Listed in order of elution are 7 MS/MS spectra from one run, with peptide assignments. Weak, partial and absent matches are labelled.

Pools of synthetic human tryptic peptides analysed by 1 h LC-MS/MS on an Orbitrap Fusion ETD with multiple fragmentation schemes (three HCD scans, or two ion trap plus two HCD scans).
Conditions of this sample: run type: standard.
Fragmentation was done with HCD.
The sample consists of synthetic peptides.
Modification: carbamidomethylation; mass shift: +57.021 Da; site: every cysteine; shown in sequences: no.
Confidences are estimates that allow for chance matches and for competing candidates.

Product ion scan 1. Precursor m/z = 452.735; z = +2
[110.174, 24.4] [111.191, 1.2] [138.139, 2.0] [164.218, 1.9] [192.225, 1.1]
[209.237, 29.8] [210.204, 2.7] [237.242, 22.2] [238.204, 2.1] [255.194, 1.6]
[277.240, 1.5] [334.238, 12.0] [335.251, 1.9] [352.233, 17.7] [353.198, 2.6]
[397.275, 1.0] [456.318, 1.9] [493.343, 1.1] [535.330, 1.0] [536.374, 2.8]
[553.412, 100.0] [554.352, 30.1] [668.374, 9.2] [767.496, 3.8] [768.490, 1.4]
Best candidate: HVDPPSPR - 0.60
Neutral mass: 903.455 Da
Annotation: nothing assigned

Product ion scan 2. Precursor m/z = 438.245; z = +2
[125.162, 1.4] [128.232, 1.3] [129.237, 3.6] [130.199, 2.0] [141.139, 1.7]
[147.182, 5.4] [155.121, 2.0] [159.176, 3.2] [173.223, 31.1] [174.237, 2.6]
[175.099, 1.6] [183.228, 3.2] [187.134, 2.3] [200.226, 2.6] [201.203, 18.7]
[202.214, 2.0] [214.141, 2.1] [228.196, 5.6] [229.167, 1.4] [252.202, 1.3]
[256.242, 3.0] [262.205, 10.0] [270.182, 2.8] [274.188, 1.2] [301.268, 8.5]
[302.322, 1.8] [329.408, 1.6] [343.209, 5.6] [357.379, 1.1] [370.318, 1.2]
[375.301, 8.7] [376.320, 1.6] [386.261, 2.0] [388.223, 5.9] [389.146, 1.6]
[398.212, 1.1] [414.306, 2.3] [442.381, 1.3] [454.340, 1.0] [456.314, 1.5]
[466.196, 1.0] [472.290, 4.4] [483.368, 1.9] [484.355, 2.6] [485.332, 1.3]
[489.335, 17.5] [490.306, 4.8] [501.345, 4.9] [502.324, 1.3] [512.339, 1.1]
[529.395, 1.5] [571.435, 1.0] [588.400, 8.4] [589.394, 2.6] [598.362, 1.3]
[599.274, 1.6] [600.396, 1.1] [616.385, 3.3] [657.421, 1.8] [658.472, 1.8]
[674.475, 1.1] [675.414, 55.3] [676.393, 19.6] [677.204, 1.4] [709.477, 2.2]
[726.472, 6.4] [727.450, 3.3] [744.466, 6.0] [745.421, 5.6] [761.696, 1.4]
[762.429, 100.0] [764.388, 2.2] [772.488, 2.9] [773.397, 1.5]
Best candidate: ISSVNLDK - 0.60
Neutral mass: 874.475 Da
Annotation: nothing assigned

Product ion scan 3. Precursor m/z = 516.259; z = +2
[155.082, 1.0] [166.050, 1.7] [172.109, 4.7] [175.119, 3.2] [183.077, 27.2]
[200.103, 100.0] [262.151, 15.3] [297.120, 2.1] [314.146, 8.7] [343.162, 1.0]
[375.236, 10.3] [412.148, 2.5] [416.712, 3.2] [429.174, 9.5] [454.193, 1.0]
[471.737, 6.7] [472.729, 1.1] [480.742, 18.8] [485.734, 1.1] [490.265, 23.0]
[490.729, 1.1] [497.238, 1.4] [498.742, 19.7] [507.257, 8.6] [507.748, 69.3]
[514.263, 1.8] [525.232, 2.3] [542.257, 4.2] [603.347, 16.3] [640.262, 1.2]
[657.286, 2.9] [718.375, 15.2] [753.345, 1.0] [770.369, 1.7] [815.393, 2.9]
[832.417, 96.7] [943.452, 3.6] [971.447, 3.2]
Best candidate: AQNDLDISR - 0.99
Mods: none; Intensity explained: 94%; Neutral mass: 1030.503 Da
Annotation: y1 (175.119), y2 (262.151), y3 (375.236), y4 (490.265), y5 (603.347), y6 (718.375), y7 (832.417), y7^2 (416.712), y8^2 (480.742), b2 (200.103), b3 (314.146), b4 (429.174), b5 (542.257), b6 (657.286), b7 (770.369), y7-NH3 (815.393), y8-NH3 (943.452), y8-H2O^2 (471.737), b2-NH3 (183.077), b3-NH3 (297.120), b4-NH3 (412.148), b5-NH3 (525.232), b6-NH3 (640.262), b7-NH3 (753.345), a2 (172.109), a5 (514.263), precursor-H2O^2 (507.257), precursor-NH3^2 (507.748), NDL internal (343.162)

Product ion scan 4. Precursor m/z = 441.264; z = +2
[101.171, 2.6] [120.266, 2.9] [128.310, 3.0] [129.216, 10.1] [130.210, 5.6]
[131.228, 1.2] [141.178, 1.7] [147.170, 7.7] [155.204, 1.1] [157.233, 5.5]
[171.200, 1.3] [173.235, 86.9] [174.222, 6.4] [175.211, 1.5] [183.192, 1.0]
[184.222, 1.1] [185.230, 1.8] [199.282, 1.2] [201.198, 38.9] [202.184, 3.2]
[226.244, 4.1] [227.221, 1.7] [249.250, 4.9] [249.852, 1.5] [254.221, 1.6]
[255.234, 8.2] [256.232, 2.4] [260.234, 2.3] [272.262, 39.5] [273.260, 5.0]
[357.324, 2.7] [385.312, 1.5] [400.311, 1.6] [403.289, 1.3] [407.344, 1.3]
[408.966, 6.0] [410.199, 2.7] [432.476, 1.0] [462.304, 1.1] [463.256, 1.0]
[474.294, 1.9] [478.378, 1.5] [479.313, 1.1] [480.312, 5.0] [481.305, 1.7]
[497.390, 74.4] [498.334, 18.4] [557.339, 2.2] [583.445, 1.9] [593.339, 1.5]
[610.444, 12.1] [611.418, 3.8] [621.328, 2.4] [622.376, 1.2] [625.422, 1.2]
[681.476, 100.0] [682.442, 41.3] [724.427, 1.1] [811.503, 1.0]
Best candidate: TVAIPQPR - 0.60
Neutral mass: 880.513 Da
Annotation: b6-NH3 (593.339)

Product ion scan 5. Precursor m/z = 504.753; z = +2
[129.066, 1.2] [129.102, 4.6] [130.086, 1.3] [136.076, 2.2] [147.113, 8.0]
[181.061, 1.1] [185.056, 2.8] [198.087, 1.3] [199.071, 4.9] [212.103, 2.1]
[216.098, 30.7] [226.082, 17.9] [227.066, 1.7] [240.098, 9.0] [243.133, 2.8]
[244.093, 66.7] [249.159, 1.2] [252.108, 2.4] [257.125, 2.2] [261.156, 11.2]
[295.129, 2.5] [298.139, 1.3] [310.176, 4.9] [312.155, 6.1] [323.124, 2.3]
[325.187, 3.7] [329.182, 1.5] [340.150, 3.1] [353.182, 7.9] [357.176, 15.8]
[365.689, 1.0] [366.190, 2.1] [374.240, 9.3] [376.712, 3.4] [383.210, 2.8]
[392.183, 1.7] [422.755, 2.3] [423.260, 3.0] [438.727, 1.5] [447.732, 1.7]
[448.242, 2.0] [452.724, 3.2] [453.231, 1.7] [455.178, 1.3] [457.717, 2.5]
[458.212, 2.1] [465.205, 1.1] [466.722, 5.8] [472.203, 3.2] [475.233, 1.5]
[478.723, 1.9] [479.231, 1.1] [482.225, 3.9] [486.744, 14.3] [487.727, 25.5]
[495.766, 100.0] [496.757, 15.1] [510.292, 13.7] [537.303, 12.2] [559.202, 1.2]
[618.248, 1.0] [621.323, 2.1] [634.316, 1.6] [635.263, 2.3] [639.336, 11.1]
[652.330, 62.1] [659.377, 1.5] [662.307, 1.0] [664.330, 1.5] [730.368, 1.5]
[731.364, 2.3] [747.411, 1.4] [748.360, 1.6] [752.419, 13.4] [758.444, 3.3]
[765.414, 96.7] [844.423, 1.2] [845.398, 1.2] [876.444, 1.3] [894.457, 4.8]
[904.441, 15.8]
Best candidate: NEIDYLNK - 0.99
Mods: none; Intensity explained: 53%; Neutral mass: 1007.491 Da
Annotation: y1 (147.113), y2 (261.156), y3 (374.240), y4 (537.303), y5 (652.330), y6 (765.414), y6^2 (383.210), y7 (894.457), y7^2 (447.732), b2 (244.093), b3 (357.176), b4 (472.203), b5 (635.263), y1-H2O (129.102), y1-NH3 (130.086), y5-H2O (634.316), y6-H2O (747.411), y7-H2O (876.444), y7-H2O^2 (438.727), b2-H2O (226.082), b2-NH3 (227.066), b3-NH3 (340.150), b4-NH3 (455.178), a2 (216.098), a3 (329.182), EI internal (243.133), IDY internal (392.183), imm(Y) (136.076)
Probably co-isolated: QQLESLYK (2+, m/z 504.77): b2 (257.125), y2 (310.176), y3 (423.260), y4 (510.292), y5 (639.336), y6 (752.419)

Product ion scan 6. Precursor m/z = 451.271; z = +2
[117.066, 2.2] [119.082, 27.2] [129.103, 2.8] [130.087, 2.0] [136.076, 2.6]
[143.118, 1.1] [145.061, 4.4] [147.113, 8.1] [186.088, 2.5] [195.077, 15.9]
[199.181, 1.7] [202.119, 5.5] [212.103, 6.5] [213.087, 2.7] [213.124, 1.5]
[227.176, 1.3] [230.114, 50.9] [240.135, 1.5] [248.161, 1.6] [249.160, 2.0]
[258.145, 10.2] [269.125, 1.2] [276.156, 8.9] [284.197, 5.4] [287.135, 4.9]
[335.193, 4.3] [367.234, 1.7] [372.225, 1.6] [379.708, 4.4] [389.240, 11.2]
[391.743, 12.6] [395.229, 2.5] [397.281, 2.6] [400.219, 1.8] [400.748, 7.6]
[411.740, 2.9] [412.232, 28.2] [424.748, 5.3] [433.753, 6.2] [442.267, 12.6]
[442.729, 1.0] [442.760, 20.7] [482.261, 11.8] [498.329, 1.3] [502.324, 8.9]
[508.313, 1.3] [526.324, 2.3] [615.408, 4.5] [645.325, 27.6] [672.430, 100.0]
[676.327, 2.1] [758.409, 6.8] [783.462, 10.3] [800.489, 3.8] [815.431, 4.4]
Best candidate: TQGLLLEK - 0.99
Mods: none; Intensity explained: 64%; Neutral mass: 900.527 Da
Annotation: y1 (147.113), y2 (276.156), y3 (389.240), y4 (502.324), y5 (615.408), y6 (672.430), y7 (800.489), y7^2 (400.748), b2 (230.114), b3 (287.135), b4 (400.219), y1-H2O (129.103), y1-NH3 (130.087), y2-H2O (258.145), y7-NH3 (783.462), y7-H2O^2 (391.743), b2-H2O (212.103), b2-NH3 (213.087), b3-H2O (269.125), a2 (202.119), a4 (372.225), precursor-H2O^2 (442.267), precursor-NH3^2 (442.760), QG internal (186.088), LL-CO internal (199.181), LL internal (227.176), GLL internal (284.197), GLLL internal (397.281)
Probably co-isolated: SGLYFSTK (2+, m/z 451.73): b2 (145.061), y2 (248.161), y3 (335.193), y4 (482.261), y5 (645.325), y6 (758.409), y7 (815.431)

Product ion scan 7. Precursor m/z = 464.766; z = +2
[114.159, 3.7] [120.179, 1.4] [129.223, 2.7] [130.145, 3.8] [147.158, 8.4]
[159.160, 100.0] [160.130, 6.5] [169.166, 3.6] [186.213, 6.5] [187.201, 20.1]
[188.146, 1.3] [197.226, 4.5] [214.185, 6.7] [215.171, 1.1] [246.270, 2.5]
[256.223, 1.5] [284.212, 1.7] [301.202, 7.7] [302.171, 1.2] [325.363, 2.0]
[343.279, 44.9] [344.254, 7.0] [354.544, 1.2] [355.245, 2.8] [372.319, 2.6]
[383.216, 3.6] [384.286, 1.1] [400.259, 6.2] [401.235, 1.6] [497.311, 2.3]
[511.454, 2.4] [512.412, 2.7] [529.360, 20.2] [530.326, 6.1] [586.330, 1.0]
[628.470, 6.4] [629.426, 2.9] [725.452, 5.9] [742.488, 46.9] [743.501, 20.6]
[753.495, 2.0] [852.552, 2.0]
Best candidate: SVNVWPVK - 0.60
Neutral mass: 927.517 Da
Annotation: nothing assigned